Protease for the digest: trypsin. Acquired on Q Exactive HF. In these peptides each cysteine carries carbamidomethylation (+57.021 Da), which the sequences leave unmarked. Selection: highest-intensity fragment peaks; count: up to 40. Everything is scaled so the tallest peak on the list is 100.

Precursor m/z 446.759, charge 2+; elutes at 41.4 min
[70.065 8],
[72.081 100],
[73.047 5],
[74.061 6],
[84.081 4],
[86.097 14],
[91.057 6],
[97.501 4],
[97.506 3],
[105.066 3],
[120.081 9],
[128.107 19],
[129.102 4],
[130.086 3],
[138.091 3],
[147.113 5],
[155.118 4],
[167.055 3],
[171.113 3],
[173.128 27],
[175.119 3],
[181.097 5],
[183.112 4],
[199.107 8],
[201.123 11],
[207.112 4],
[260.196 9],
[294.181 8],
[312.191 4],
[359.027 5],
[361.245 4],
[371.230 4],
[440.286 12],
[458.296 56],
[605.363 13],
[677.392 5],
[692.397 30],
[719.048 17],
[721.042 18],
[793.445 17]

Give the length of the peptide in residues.
Number of residues: 8.

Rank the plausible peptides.
VTSFPTLK
Certainty: 99%

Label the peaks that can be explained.
y1 +K at 147.113, y2 +L at 260.196, y3 +T at 361.245, y4 +P at 458.296, y5 +F at 605.363, y6 +S at 692.397, y7 +T at 793.445, b2 +VT at 201.123, y1-H2O at 129.102, y1-NH3 at 130.086, y4-H2O at 440.286, y5-H2O(2+) at 294.181, b2-H2O at 183.112, a2 at 173.128, int(PT-CO) at 171.113, int(PT-H2O) at 181.097, int(PT) at 199.107, int(PTL) at 312.191, P immonium at 70.065, V immonium at 72.081, T immonium at 74.061, K-NH3 immonium at 84.081, L/I immonium at 86.097, F immonium at 120.081

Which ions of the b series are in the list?
b2.

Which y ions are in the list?
y1, y2, y3, y4, y5, y6 and y7.

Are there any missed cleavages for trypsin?
There are none.

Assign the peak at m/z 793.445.
mz=793.445; ion=y7; description=the last 7 residues (TSFPTLK), charge 1+